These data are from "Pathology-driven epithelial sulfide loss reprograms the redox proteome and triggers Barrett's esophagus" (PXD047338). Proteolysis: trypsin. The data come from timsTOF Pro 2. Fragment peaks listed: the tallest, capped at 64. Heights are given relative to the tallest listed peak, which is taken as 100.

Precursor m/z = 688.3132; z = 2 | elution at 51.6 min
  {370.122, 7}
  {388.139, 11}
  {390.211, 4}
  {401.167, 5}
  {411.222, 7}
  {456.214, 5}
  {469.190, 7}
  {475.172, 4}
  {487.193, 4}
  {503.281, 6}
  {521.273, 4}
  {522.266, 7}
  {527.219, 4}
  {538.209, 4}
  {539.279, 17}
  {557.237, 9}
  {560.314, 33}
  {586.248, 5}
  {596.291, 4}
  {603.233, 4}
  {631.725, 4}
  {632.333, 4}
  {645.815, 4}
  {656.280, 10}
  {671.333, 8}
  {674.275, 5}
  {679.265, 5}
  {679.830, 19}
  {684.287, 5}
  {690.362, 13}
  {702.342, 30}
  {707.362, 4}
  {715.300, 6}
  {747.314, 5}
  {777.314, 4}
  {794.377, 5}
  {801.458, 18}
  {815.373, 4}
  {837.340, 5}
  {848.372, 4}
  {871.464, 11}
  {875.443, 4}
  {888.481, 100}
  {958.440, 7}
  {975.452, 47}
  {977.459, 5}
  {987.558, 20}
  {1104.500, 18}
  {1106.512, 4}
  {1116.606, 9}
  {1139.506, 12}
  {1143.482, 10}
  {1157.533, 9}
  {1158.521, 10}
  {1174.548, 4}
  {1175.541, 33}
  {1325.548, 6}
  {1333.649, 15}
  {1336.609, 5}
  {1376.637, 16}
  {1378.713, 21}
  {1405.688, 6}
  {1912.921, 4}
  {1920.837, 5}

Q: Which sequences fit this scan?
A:
1) AEAESWYQTKY (near certain)

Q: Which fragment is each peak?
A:
401.167  b4
411.222  y3
521.273  y4-H2O
539.279  y4
674.275  b6
702.342  y5
837.340  b7
975.452  y7
1104.500  y8
1157.533  y9-H2O
1175.541  y9

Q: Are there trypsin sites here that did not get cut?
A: missed=1; after K10.

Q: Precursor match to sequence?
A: Calc. m/z 688.3119, error +1.9 ppm.

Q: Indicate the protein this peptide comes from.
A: Keratin, type II cytoskeletal 75 (KRT75, O95678), residues 336 to 346 (shared; other genes: 3).

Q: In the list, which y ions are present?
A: y3, y4, y5, y7, y8 and y9.